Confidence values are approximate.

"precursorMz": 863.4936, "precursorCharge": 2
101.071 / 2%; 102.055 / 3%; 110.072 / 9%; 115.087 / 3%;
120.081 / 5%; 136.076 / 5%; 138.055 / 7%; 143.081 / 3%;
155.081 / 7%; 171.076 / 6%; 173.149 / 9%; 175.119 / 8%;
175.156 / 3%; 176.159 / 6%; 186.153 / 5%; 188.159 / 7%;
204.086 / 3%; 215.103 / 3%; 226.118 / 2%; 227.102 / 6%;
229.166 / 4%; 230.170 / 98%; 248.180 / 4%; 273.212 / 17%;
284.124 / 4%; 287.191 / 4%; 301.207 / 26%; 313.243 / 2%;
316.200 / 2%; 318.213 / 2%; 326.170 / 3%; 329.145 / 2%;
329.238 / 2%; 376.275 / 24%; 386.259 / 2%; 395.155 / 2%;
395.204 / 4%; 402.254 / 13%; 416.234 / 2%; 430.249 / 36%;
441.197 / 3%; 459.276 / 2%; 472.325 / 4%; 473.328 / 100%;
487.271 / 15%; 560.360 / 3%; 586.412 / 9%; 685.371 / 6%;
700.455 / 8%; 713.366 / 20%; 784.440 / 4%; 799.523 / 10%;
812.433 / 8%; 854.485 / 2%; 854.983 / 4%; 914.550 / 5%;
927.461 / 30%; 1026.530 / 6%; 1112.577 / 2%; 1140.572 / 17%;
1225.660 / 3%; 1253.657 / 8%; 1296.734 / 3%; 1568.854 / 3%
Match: [+229.1629]-AEGPEVDVNLPK[+229.1629] 0.99
Modified residues: a TMT 6/10/11-plex tag on the N-terminus and a TMT 6/10/11-plex tag on K12
Theoretical neutral mass: 1724.9714 Da
Precursor error: +0.7 ppm
Intensity explained: 80%
Residues whose order the peaks leave open: P4-E5
Fragment matches: y1 +K[+229.1629] (376.28), y2 +P (473.33), y3 +L (586.41), y4 +N (700.46), y5 +V (799.52), y6 +D (914.55), y10 (1296.73), b1 +[+229.1629]-A (301.21), b2 +E (430.25), b3 +G (487.27), b5 +PE (713.37), b6 +V (812.43), b7 +D (927.46), b8 +V (1026.53), b9 +N (1140.57), b10 +L (1253.66), a1 (273.21), a2 (402.25), a3 (459.28), a5 (685.37), a6 (784.44), a9 (1112.58), a10 (1225.66), precursor-H2O^2+ (854.49), precursor-NH3^2+ (854.98), internal GP (155.08), internal VD (215.10), internal PE (227.10), internal EGP (284.12), internal PEV (326.17), internal DVN (329.15), internal PEVD (441.20), imm E (102.06), cleaved tag (230.17)

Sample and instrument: Sample organism: Homo sapiens. Experimental condition: run type: fraction series; material: corneal stroma tissue (surgical lenticule); clinical group: myopia; tmt channels: low myopia (3 pools) and high myopia (3 pools); fraction: fraction 5. Enzyme used for proteolysis: trypsin. Fragmentation: HCD; instrument: Q Exactive.